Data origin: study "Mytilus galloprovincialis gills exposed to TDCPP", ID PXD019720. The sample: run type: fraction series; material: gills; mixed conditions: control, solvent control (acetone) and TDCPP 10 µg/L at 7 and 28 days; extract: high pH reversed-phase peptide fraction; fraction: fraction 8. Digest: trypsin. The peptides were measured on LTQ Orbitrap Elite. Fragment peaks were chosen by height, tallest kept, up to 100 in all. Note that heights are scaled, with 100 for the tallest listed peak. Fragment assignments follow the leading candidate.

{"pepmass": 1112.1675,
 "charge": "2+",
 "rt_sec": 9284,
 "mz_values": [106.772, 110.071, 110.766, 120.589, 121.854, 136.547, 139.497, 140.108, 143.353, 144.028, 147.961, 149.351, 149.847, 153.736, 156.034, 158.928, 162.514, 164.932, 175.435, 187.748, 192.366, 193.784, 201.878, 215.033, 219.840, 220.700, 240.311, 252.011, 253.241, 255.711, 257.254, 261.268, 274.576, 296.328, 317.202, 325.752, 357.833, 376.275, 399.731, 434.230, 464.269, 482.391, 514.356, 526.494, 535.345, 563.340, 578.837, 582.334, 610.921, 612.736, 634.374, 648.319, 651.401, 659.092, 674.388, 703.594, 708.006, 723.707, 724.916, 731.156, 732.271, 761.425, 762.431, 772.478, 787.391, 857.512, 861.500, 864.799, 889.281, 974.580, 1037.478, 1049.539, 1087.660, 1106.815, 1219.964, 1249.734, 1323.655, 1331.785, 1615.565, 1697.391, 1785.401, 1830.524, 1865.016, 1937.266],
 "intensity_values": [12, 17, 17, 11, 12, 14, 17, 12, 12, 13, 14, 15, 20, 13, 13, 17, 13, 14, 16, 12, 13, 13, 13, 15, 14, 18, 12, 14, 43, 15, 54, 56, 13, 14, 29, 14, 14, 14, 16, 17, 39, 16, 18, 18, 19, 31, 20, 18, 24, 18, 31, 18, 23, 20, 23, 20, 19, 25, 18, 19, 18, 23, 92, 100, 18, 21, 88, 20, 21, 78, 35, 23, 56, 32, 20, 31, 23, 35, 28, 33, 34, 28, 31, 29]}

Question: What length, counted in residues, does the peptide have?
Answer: The peptide has 16 residues.

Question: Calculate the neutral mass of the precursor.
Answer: Using (m/z − 1.00728) × 2, the mass is 2222.320 Da.

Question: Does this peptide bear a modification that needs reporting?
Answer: Yes, namely a TMT 6/10/11-plex tag on the N-terminus and a TMT 6/10/11-plex tag on K16.

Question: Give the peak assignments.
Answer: 376.275 [y1] | 772.478 [y5] | 1249.734 [y9] | 317.202 [b1] | 464.269 [b2] | 563.340 [b3] | 634.374 [b4] | 762.431 [b5] | 861.500 [b6] | 974.580 [b7] | 1087.660 [b8] | 535.345 [a3] | 110.071 [immonium H]

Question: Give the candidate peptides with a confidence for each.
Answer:
1) (+229.16)-SFVAQVIILNHPGEIK(+229.16) (0.99)

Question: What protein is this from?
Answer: Elongation factor 1-alpha (EF1-alpha, Q6BD10), residues 339 to 354.

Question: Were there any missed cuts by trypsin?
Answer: Zero.

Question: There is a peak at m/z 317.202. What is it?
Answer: At m/z 317.202: b1, corresponding to the first residue (S), charge 1+.